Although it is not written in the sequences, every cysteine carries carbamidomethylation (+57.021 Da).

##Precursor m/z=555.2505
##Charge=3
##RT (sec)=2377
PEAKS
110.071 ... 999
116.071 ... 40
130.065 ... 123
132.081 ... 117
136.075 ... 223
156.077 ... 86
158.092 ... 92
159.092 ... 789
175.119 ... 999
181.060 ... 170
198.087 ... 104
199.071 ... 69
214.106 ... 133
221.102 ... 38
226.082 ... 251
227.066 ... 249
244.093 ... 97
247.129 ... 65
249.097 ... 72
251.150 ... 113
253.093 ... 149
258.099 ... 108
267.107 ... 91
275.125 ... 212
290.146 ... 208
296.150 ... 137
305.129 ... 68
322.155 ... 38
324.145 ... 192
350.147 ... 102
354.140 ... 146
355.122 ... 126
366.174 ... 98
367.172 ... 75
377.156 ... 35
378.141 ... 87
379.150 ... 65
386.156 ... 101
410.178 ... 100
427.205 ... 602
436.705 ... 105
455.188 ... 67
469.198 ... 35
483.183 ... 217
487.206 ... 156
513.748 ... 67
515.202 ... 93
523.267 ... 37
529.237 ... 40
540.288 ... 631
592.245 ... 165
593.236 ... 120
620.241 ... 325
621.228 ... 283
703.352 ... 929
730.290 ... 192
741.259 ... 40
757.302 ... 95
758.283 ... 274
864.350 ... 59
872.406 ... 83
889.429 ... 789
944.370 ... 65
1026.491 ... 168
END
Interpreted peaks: 110.071 [imm(H)] | 136.075 [imm(Y)] | 158.092 [y1-NH3] | 159.092 [imm(W)] | 175.119 [y1] | 214.106 [y3++] | 226.082 [b2-H2O] | 227.066 [b2-NH3] | 244.093 [b2] | 247.129 [internal HH-CO] | 249.097 [internal EH-H2O] | 251.150 [internal LH] | 253.093 [internal HD] | 267.107 [internal EH] | 275.125 [internal HH] | 290.146 [y2] | 296.150 [internal HW-CO] | 322.155 [internal WY-CO] | 324.145 [internal HW] | 350.147 [internal WY] | 354.140 [b3-H2O] | 355.122 [b3-NH3] | 366.174 [internal LHD] | 379.150 [b6-H2O++] | 410.178 [y3-NH3] | 427.205 [y3] | 436.705 [y6-NH3++] | 483.183 [b4-H2O] | 487.206 [internal HWY] | 513.748 [y7++] | 523.267 [y4-NH3] | 529.237 [internal YLHD] | 540.288 [y4] | 620.241 [b5-H2O] | 621.228 [b5-NH3] | 703.352 [y5] | 757.302 [b6-H2O] | 758.283 [b6-NH3] | 872.406 [y6-NH3] | 889.429 [y6] | 944.370 [b7-NH3] | 1026.491 [y7]
Candidates:
* QDQEHHWYLHDR [very strong, 99%]
Theoretical neutral mass: 1662.7288 Da | Explained intensity: 84% | Backbone bonds with an ion: 8 of 11 | Protein's organism: Homo sapiens | Observed mass: 1662.730 Da

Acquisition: Sample from Homo sapiens. Fragmentation used: HCD.